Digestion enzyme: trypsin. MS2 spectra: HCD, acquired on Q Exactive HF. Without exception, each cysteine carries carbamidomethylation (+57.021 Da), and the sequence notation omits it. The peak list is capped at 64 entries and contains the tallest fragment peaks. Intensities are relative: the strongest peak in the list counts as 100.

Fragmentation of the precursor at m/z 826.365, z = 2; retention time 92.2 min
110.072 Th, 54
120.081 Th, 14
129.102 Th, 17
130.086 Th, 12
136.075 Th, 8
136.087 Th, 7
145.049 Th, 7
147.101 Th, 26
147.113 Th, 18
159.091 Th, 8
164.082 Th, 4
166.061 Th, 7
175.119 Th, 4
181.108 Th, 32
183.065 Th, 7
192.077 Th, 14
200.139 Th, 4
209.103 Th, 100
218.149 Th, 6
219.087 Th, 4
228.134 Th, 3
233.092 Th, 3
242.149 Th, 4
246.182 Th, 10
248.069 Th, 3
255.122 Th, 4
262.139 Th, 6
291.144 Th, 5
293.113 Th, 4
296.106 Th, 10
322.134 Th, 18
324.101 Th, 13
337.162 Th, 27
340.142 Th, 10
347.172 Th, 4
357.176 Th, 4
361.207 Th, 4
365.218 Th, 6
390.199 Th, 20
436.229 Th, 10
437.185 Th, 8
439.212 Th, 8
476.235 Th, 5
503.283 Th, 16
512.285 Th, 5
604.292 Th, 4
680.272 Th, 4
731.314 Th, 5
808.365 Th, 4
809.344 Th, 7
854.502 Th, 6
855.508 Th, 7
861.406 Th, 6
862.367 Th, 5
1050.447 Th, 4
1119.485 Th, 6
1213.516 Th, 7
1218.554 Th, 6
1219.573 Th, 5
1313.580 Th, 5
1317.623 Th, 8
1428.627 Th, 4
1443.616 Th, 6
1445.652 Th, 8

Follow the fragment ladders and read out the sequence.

Taking the precursor at m/z 826.365 with its charge of 2+, we get a neutral mass of 1650.715 Da.

From the C-terminus, the y series, with water plus one proton (19.018) as its origin:
y1 147.113: +128.095 = K
y2 246.182: +99.069 = V
y3 361.207: +115.025 = D
y4 476.235: +115.028 = D
y5 604.292: +128.057 = Q
y? 1050.447: +446.155 = an open gap
y? 1213.516: +163.069 = Y
y? 1443.616: +230.100 = a gap that fits E + T, or M + V (order open)
Whole peptide (MH+) minus the last y ion: 208.11 = a gap that fits A + H (order open)

b ladder as read from the N-terminus, with a proton (1.007) as the base:
b2 209.103: +208.096 = a gap that fits A + H (order open)
b3 340.142: +131.039 = M
b4 439.212: +99.070 = V
b6 731.314: +292.102 = a gap that fits E + Y (order open)
b7 862.367: +131.053 = M

b 731.314 plus y 1050.447 differs from the neutral mass plus two protons by 129.03 = E
b 862.367 plus y 604.292 differs from the neutral mass plus two protons by 186.07 = W

Partial sequence: {208.096}MVYEMWQDDVK.

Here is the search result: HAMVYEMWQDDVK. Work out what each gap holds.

- HA: calculated 208.096, observed 208.096
Whole peptide: calculated 1650.717 Da, measured 1650.715.

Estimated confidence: confident, 99%
Assignments: 147.113 [y1], 246.182 [y2], 361.207 [y3], 476.235 [y4], 604.292 [y5], 1050.447 [y8], 1213.516 [y9], 1443.616 [y11], 209.103 [b2], 340.142 [b3], 439.212 [b4], 731.314 [b6], 862.367 [b7], 129.102 [y1-H2O], 130.086 [y1-NH3], 322.134 [b3-H2O], 181.108 [a2], 293.113 [internal YE], 110.072 [immonium H], 136.075 [immonium Y], 159.091 [immonium W]